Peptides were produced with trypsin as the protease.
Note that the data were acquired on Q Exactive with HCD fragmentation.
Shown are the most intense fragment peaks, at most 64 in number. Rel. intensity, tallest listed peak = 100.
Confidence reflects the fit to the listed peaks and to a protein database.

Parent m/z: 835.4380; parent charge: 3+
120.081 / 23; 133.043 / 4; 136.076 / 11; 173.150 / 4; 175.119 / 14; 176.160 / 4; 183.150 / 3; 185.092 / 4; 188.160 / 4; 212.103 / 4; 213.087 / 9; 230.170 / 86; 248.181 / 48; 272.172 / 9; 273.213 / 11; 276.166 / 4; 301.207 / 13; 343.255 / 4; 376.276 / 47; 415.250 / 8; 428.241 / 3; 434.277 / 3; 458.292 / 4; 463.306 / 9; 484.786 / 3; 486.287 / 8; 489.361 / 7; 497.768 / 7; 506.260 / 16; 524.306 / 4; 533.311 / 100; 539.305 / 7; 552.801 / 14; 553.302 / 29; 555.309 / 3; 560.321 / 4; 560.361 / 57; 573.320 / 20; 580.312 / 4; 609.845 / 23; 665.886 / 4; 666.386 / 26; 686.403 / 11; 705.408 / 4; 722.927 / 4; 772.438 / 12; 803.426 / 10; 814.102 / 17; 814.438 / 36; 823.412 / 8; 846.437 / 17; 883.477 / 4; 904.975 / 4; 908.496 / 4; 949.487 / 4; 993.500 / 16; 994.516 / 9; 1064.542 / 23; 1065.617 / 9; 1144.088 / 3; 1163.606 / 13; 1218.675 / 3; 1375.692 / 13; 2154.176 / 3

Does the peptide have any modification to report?
Yes. Modification list: a TMT 6/10/11-plex tag on the N-terminus, carbamidomethylation on C6, oxidation on M14 and a TMT 6/10/11-plex tag on K19.

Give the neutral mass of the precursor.
It comes to 2503.292 Da, via (m/z − 1.00728) × 3.

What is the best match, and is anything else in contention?
[TMT6plex]-ANASIC[Carbamidomethyl]FAVPDPLM[Oxidation]PDPSK[TMT6plex]
Posterior probability: 0.99

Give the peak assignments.
whole tag at 230.170 | y3 at 560.361 | y1 at 376.276 | precursor-CH4SO+++ 13C at 814.438 | immonium F at 120.081 | b8 at 1064.542 | b4 at 573.320 | precursor-CH4SO+++ at 814.102 | b6 at 846.437 | b7 at 993.500 | b11 at 1375.692 | b1 at 301.207 | b9 at 1163.606 | y5 at 772.438 | a1 at 273.213 | b5 at 686.403 | y2 at 463.306 | y3-NH3++ at 272.172 | y8-CH4SO at 1065.617 | b3 at 486.287 | b2 at 415.250 | a3 at 458.292 | immonium C(cam) at 133.043 | b4-H2O at 555.309

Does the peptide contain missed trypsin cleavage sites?
None present.

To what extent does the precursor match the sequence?
The theoretical m/z is 835.4358, which gives an error of +2.6 ppm.

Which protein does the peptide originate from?
Interferon-inducible double-stranded RNA-dependent protein kinase activator A (PRKRA, O75569), residues 101 to 119.

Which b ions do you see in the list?
b1, b2, b3, b4, b5, b6, b7, b8, b9 and b11.